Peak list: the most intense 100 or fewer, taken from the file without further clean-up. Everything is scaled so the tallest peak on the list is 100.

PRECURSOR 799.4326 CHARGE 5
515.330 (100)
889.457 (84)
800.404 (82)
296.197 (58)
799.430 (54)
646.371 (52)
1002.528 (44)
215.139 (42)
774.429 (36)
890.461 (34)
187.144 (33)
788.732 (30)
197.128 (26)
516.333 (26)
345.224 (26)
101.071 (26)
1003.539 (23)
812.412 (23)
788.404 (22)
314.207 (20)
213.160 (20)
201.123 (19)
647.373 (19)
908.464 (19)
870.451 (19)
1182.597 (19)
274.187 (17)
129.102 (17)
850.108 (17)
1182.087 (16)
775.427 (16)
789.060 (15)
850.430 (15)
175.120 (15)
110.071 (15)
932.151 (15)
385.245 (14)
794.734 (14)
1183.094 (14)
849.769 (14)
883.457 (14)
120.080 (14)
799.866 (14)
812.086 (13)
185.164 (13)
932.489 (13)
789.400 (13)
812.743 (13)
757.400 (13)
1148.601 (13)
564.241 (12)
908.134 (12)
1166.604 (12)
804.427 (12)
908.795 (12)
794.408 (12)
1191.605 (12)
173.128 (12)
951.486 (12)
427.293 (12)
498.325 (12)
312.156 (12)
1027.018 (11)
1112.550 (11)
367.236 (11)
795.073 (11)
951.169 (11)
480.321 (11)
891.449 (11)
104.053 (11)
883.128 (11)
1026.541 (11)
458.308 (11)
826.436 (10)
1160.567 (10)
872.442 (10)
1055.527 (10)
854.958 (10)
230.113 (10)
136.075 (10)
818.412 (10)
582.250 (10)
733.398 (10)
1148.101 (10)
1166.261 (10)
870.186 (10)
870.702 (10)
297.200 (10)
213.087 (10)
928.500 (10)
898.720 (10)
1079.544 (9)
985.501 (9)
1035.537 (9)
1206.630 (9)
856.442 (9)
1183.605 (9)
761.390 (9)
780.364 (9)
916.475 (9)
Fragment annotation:
  175.120 y1 +R
  274.187 y2 +V
  345.224 y3 +A
  458.308 y4 +I
  515.330 y5 +G
  646.371 y6 +M
  774.429 y7 +Q
  889.457 y8 +D
  1002.528 y9 +L
  1112.550 y20++
  215.139 b2 +LT
  314.207 b3 +V
  427.293 b4 +L
  498.325 b5 +A
  757.400 y7-NH3
  985.501 y9-NH3
  197.128 b2-H2O
  296.197 b3-H2O
  480.321 b5-H2O
  187.144 a2
  799.430 precursor^5
  173.128 int. TV-CO
  185.164 int. VL-CO
  201.123 int. TV
  213.087 int. PD
  213.160 int. VL
  312.156 int. PDV
  385.245 int. TVLA
  101.071 Imm-Q
  104.053 Imm-M
  110.071 Imm-H
  136.075 Imm-Y
  297.200 b3-H2O isotope
  516.333 y5 isotope
  647.373 y6 isotope
  775.427 y7 isotope
  890.461 y8 isotope
  1003.539 y9 isotope
Ranked matches:
* LTVLAPDVPHSAVVSVLAEGVHHYDLGTLLDQMGIAVR (probable, 90%)
Modifications: none | Theoretical neutral mass: 3992.1194 Da | Intensity explained: 53% | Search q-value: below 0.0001 | From protein: Cysteine desulfurase (Amuc_0193, B2UM88) | Measured neutral mass: 3992.127 Da | Residues the ladder does not order: L1-T2, P6-A18, E19-L29

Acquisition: The sample is from Akkermansia muciniphila ATCC BAA-835. Recorded for this sample: strain: MucT (ATCC BAA-835); material: cells; medium: basal medium; treatment: vehicle control; time: 21 h. Cleavage enzyme: trypsin. Peptides were fragmented with HCD and the spectra were recorded on Orbitrap Exploris 480.